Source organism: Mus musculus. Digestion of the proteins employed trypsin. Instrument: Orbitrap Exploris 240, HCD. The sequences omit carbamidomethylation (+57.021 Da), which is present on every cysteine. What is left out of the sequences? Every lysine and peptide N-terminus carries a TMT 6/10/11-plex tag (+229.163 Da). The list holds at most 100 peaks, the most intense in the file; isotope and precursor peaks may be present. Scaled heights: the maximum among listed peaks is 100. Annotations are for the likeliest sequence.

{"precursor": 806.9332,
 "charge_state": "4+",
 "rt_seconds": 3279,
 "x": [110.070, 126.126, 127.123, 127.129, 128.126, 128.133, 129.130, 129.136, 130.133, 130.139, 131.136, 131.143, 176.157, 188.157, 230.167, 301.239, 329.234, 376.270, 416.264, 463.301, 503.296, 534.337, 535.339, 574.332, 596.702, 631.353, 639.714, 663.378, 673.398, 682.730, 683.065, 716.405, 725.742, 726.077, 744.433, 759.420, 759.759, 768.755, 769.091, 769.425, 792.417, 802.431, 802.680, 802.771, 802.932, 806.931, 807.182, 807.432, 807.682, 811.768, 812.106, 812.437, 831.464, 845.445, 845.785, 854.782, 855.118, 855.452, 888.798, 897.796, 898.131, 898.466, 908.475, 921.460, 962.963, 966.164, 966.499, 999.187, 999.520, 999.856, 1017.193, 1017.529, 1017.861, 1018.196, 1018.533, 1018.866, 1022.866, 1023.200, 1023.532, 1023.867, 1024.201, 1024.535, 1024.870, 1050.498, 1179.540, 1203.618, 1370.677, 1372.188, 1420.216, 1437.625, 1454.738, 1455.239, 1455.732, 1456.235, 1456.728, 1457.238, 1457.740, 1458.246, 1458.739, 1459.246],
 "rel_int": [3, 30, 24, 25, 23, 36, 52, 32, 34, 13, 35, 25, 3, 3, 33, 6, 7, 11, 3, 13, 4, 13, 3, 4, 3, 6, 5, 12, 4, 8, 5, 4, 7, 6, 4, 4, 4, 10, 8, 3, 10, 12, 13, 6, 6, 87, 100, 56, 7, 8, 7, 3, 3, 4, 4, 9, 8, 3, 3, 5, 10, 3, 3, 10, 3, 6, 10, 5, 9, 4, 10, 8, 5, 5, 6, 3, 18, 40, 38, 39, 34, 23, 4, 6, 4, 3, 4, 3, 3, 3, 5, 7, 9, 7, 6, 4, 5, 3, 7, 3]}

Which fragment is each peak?
- 126.126: tag reporter
- 127.123: tag reporter
- 127.129: tag reporter
- 128.126: tag reporter
- 128.133: tag reporter
- 129.130: tag reporter
- 129.136: tag reporter
- 130.133: tag reporter
- 130.139: tag reporter
- 131.136: tag reporter
- 131.143: tag reporter
- 230.167: whole tag
- 301.239: a1
- 329.234: b1
- 376.270: y1
- 416.264: b2
- 463.301: y2
- 503.296: b3
- 534.337: y3
- 535.339: y3 M+1
- 574.332: b4
- 596.702: b11 3+
- 631.353: b5
- 639.714: b12 3+
- 663.378: y4
- 682.730: b13 3+
- 683.065: b13 3+ M+1
- 725.742: b14 3+
- 726.077: b14 3+ M+1
- 744.433: b6
- 768.755: b15 3+
- 769.091: b15 3+ M+1
- 769.425: b15 3+ M+2
- 792.417: y5
- 802.431: prec-H2O 4+
- 802.680: prec-NH3 4+
- 802.932: prec-NH3 4+ M+1
- 806.931: prec 4+
- 807.182: prec 4+ M+1
- 807.432: prec 4+ M+2
- 807.682: prec 4+ M+3
- 811.768: b16 3+
- 812.106: b16 3+ M+1
- 812.437: b16 3+ M+2
- 831.464: b7
- 854.782: b17 3+
- 855.118: b17 3+ M+1
- 855.452: b17 3+ M+2
- 897.796: b18 3+
- 898.131: b18 3+ M+1
- 898.466: b18 3+ M+2
- 921.460: y6
- 966.164: y20 3+
- 966.499: y20 3+ M+1
- 1050.498: y7
- 1179.540: y8
- 1437.625: y10

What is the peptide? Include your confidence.
VSSAGLSLKKEEEEEEEEASK [0.99]

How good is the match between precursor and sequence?
The mass error is -13.8 ppm, as the calculated m/z is 806.9443.

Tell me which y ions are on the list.
y1, y2, y3, y4, y5, y6, y7, y8, y10 and y20.